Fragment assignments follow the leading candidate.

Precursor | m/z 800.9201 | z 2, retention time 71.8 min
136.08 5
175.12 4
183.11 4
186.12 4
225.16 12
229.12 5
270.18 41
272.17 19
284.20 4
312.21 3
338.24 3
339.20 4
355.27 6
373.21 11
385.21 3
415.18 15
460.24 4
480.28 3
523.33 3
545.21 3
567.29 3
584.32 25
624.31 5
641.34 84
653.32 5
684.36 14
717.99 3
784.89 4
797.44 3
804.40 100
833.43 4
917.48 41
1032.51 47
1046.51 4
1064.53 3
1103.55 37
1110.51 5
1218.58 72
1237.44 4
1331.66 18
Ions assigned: 175.12 y1 +R, 272.17 y2 +P, 584.32 y5 +PSQ, 641.34 y6 +G, 804.40 y7 +Y, 917.48 y8 +I, 1032.51 y9 +D, 1103.55 y10 +A, 1218.58 y11 +D, 1331.66 y12 +L, 270.18 b3 +VGL, 684.36 b7, 797.44 b8 +I, 567.29 y5-NH3, 624.31 y6-NH3, 480.28 b5-H2O, 229.12 int. LD, 284.20 int. GLL, 415.18 int. LDAD, 136.08 immonium Y
Leading candidate: VGLLDADIYGPSQPR
Confidence: 99%
Molecular formula: C71H113N19O23
Theoretical neutral mass: 1599.8257 Da
Mass error: -0.0 ppm
Share of listed intensity explained: 85%
Bond coverage: 10 of 14
Protein match: Iron-sulfur cluster carrier protein (THSYN_05800, A0A2K8U545)
Position in protein: 131-145
Organism: Candidatus Thiodictyon
Measured neutral mass: 1599.826 Da
Residues whose order the peaks leave open: V1-L3, P11-Q13

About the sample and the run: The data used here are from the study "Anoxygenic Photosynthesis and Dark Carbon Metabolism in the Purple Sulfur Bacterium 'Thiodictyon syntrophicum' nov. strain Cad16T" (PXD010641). Source organism: Candidatus Thiodictyon syntrophicum str. Cad16. Sample details: strain: Cad16T; genome: GCA_002813775.1; material: cells from in situ dialysis bag culture; medium: autotrophic Pfennig's medium II; setting: Lake Cadagno chemocline, in situ. Enzyme: trypsin. Recorded with HCD fragmentation (instrument: Q Exactive).